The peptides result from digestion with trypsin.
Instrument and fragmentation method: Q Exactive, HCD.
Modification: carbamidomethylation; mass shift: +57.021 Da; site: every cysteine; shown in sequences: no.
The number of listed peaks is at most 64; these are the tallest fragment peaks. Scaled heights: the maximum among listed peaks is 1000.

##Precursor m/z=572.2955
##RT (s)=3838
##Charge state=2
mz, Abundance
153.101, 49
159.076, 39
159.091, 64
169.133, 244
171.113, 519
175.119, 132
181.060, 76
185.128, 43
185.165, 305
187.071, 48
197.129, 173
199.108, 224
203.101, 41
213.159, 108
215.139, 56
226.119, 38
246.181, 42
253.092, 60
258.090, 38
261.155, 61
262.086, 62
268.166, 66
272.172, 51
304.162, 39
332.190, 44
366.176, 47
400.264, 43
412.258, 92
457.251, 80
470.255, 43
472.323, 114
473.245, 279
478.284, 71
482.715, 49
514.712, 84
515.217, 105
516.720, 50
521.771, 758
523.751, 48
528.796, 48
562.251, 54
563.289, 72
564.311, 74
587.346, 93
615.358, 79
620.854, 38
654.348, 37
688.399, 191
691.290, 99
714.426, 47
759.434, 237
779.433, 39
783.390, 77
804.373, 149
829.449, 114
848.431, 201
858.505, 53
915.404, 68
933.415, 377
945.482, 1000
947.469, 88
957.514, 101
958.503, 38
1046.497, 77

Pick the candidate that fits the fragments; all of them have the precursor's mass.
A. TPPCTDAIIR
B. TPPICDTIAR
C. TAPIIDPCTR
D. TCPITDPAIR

TPPCTDAIIR, candidate A.

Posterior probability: 0.99
Peaks accounted for: 945.482 [y8], 521.771 [y9 2+], 171.113 [a2], 473.245 [y8 2+], 199.108 [b2], 848.431 [y7], 688.399 [y6], 175.119 [y1], 472.323 [y4], 587.346 [y5], 563.289 [prec-H2O 2+], 268.166 [a3], 262.086 [internal-CT], 187.071 [internal-DA], 185.128 [internal-AI], 159.076 [internal-DA-CO], 258.090 [internal-PC]
Another precursor seems to contribute: VIELEEEER, charge 2, m/z 573.29; its peaks: 213.159 [b2], 304.162 [y2], 562.251 [y4], 691.290 [y5], 804.373 [y6], 933.415 [y7], 1046.497 [y8]